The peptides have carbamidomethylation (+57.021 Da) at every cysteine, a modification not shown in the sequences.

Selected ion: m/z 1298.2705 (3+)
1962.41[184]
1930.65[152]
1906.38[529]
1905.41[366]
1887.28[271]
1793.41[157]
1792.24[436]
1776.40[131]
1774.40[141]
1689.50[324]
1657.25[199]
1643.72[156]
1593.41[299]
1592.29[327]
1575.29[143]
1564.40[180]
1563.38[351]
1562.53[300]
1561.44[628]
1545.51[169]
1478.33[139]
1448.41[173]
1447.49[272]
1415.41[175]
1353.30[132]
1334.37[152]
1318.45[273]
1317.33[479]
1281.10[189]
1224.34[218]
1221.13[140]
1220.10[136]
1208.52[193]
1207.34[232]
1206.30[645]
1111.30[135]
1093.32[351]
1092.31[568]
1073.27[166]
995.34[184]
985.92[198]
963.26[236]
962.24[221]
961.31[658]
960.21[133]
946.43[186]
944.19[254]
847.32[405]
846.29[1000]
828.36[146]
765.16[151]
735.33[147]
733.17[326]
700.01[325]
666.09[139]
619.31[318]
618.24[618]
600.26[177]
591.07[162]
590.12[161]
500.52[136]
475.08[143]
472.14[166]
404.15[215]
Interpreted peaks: {"y7": 846.29, "y8": 961.31, "y10": 1206.30, "y13": 1561.44, "y5": 618.24, "y9": 1092.31, "b16 isotope": 1906.38, "y7 isotope": 847.32, "b16": 1905.41, "y9 isotope": 1093.32, "b13": 1592.29, "y6": 733.17, "b6-H2O": 700.01, "y14": 1689.50, "y5 isotope": 619.31, "y13 isotope": 1562.53, "b13 isotope": 1593.41, "y12": 1447.49, "y8-NH3 or b16-H2O 2+": 944.19, "y10 isotope": 1207.34, "y8 isotope": 962.24, "b17": 1962.41, "y12 isotope": 1448.41, "y16": 1930.65, "y11": 1334.37, "b13-NH3": 1575.29, "b4": 475.08, "b15-H2O or y30 2+": 1774.40, "b10": 1220.10}
Best candidate: MVDEDQDEEEEKDSILGQLQNLQNMDLDTIKEK [0.99]
Elemental formula: C160H262N42O66S2 | Calculated monoisotopic mass: 3891.7878 Da | Error: +0.5 ppm | Share of listed intensity explained: 60% | Cleavages seen: 15 of 32 | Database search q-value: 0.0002 | Species: Mus musculus | Residues whose order the peaks leave open: M1-E4, D5-E10, E11-D13, S14-L16, Q18-L19, T29-K33

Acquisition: The sample is from Mus musculus. The sample was digested using trypsin. Instrument | LTQ Orbitrap Velos. MS2 resolution: low (0.5 m/z tolerance).